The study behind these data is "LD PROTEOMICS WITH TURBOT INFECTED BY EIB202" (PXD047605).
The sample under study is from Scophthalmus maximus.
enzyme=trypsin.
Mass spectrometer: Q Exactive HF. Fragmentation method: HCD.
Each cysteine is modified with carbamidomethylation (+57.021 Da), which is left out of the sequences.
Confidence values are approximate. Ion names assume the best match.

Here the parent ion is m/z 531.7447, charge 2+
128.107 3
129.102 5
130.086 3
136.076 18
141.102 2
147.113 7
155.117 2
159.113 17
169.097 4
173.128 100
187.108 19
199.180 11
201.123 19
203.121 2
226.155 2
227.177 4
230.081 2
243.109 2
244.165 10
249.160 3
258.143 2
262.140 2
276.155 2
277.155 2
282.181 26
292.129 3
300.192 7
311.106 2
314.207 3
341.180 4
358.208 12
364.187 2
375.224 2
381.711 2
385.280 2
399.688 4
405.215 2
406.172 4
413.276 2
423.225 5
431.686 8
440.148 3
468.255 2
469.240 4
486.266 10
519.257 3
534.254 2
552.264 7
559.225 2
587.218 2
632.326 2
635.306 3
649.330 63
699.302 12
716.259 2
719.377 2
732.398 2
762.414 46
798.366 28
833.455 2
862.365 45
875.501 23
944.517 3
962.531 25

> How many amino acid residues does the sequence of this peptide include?
Number of residues: 8.

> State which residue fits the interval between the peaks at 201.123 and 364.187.
The spacing comes out at 163.064. That corresponds to tyrosine (Y), residue mass 163.063.

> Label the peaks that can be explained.
173.128: a2, 862.365: y6, 798.366: y6-CH4SO, 201.123: b2, 136.076: imm Y, 699.302: y5, 431.686: y6++, 552.264: y4, 147.113: y1, 423.225: y3, 129.102: y1-H2O, 399.688: y6-CH4SO++, 635.306: y5-CH4SO, 130.086: y1-NH3, 440.148: internal-YM(ox)E, 405.215: y3-H2O, 276.155: y2, 258.143: y2-H2O, 587.218: internal-YM(ox)EF, 534.254: y4-H2O, 364.187: b3

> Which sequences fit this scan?
SIYM(ox)EFEK (confidence 99%)
Likely also present: VSLLYQNPK, 2+, precursor 531.30. Ions: 187.108: b2, 244.165: y2, 300.192: b3, 358.208: y3, 413.276: b4, 486.266: y4, 649.330: y5, 762.414: y6, 875.501: y7, 962.531: y8